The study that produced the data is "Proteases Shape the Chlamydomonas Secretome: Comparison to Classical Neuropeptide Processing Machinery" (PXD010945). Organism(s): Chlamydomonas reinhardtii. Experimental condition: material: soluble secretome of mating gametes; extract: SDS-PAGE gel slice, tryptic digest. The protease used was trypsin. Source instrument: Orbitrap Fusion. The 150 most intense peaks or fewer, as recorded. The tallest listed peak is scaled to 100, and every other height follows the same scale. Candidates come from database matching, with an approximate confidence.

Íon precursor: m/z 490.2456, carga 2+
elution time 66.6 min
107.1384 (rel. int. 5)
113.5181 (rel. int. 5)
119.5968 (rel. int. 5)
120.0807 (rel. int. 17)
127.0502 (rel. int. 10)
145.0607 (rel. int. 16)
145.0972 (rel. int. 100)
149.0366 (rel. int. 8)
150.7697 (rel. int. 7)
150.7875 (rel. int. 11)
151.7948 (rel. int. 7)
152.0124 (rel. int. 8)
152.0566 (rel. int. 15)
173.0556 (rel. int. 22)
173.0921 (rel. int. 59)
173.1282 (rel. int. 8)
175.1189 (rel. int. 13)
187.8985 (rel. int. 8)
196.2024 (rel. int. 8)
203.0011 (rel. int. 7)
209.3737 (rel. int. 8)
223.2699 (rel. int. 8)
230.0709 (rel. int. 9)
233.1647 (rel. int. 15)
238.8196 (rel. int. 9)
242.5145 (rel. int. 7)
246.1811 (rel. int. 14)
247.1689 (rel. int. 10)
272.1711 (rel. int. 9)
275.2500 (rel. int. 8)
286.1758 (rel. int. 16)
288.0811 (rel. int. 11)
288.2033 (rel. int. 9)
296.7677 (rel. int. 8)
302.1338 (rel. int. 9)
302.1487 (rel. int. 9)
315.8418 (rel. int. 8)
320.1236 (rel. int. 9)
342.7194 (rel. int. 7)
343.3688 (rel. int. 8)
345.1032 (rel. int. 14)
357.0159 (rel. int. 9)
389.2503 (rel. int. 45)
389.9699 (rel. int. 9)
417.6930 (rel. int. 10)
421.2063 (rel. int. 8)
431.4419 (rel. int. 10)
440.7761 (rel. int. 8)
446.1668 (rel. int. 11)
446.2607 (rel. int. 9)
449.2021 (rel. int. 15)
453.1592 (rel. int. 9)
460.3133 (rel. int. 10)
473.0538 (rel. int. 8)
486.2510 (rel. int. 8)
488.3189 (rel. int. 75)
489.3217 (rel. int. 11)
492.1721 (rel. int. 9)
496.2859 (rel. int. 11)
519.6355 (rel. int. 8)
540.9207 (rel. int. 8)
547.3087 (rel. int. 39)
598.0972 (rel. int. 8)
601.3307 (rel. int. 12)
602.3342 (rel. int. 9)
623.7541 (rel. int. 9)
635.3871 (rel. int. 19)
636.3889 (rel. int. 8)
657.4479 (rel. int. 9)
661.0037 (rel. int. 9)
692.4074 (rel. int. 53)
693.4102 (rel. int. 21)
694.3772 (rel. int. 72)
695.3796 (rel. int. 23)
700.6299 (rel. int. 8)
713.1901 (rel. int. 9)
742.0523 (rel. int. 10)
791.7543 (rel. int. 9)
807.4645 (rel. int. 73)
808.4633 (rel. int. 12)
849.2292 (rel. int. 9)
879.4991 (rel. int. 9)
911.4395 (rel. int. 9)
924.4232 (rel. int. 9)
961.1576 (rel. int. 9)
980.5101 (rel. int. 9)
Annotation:
- 175.12: y1 +R
- 288.20: y2 +L
- 389.25: y3 +T
- 488.32: y4 +V
- 635.39: y5 +F
- 692.41: y6 +G
- 173.06: b2 +DG
- 288.08: b3 +D
- 345.10: b4 +G
- 492.17: b5 +F
- 145.06: a2
- 320.12: int(DGF)
- 120.08: imm. F
- 489.32: y4 isotope
- 636.39: y5 isotope
- 693.41: y6 isotope
Possible sequences:
#1 DGDGFVTLR, confident, 99%
Modifications: none
Chemical formula: C42H66N12O15
Calculated mass: 978.4771 Da
Share of listed intensity explained: 27%
Cleavages seen: 7 of 8
Protein's organism: Chlamydomonas reinhardtii
Measured neutral mass: 978.477 Da
Order not shown by the fragments: D1-G2